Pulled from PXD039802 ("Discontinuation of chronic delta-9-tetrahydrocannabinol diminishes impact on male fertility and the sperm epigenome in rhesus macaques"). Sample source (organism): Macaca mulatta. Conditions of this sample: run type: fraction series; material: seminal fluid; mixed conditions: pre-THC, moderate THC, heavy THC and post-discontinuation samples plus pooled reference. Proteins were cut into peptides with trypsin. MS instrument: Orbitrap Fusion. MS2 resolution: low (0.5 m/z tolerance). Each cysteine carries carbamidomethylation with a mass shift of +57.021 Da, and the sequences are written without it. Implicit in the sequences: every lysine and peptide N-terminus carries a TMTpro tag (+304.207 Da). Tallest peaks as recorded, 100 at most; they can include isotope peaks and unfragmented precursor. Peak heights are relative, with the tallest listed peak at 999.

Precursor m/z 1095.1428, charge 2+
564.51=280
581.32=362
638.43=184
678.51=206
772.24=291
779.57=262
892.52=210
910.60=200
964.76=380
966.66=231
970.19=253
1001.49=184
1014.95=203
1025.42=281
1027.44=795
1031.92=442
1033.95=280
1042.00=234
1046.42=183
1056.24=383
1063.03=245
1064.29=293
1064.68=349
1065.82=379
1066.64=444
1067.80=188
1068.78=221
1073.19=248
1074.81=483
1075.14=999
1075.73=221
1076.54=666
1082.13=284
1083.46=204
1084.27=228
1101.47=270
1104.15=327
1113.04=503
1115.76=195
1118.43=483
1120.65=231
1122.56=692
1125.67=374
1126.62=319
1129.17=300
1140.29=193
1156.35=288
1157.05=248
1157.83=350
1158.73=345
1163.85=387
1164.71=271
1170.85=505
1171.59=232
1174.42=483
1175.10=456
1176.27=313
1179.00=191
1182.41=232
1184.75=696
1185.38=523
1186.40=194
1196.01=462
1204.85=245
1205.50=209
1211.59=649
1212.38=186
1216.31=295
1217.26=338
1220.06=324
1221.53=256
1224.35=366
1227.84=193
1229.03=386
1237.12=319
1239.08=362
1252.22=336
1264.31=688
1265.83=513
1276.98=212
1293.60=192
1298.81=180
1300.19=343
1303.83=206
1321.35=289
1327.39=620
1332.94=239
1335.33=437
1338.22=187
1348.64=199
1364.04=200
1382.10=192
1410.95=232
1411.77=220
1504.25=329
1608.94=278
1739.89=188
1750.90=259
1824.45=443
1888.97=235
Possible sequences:
#1 YLGPQYVTAITNLK [90%]
Modified residues: only the fixed ones; Formula: C90[13C]14H167N19[15N]4O27; Precursor mass error: -1.9 ppm; Bond coverage: 8 of 13; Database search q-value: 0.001; Neutral mass: 2188.271 Da; Order not shown by the fragments: Y1-L2, P4-Y6, T8-A9, L13-K14
Peak annotations: 564.51 -> y2, 581.32 -> b2, 638.43 -> b3, 678.51 -> y3, 779.57 -> y4, 892.52 -> y5, 1064.68 -> y7, 1125.67 -> b7, 1126.62 -> b7 isotope, 1163.85 -> y8, 1164.71 -> y8 isotope, 1410.95 -> b10, 1411.77 -> b10 isotope, 1608.94 -> y12